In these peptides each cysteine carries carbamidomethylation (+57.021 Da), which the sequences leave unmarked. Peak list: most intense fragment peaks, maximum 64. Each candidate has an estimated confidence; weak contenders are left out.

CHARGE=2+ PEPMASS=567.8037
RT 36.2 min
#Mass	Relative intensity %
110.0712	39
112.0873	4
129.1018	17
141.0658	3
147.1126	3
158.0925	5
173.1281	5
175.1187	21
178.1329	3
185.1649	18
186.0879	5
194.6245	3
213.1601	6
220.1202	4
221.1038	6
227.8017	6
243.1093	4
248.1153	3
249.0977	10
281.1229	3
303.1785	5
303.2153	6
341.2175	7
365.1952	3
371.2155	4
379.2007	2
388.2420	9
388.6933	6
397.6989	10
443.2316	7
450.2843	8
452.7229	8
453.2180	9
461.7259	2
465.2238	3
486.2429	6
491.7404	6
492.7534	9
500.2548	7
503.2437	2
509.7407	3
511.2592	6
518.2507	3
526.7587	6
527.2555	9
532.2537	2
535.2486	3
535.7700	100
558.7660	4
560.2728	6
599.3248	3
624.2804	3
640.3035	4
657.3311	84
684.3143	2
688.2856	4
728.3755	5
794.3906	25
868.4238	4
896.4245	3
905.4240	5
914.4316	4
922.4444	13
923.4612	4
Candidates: {"LVQHPQEGAR": "99%"}
Modified residues: none | Molecular formula: C48H79N17O15 | Calculated monoisotopic mass: 1133.5942 Da | Backbone bonds with an ion: 7 of 9 | From protein: Protein phosphatase Slingshot homolog 1 (Ssh1, Q76I79) | Protein positions: 555-564 | Protein's organism: Mus musculus | Stretches of unproven order: Q6-E7, G8-A9
Fragment assignments: imm(H) 110.0712; imm(R-NH3) 112.0873; y(1)-NH3 158.0925; y(1) 175.1187; a(2) 185.1649; b(2) 213.1601; y(3) 303.1785; b(3) 341.2175; int. VQH 365.1952; y(7)-H2O 2+ 388.6933; y(7) 2+ 397.6989; y(8)-H2O 2+ 452.7229; y(8)-NH3 2+ 453.2180; y(8) 2+ 461.7259; y(9) 2+ 511.2592; y(5) 560.2728; y(6)-NH3 640.3035; y(6) 657.3311; y(7) 794.3906; y(8)-NH3 905.4240; y(8) 922.4444

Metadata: This sample is of Mus musculus origin. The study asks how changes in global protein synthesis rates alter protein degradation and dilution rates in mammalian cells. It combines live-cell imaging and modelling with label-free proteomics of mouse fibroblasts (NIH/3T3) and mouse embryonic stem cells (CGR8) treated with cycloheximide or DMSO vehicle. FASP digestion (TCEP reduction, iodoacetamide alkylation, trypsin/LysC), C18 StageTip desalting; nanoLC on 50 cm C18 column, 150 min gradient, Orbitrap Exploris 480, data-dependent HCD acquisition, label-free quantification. Cleaved with trypsin. Which instrument and fragmentation? Orbitrap Exploris 480 and HCD.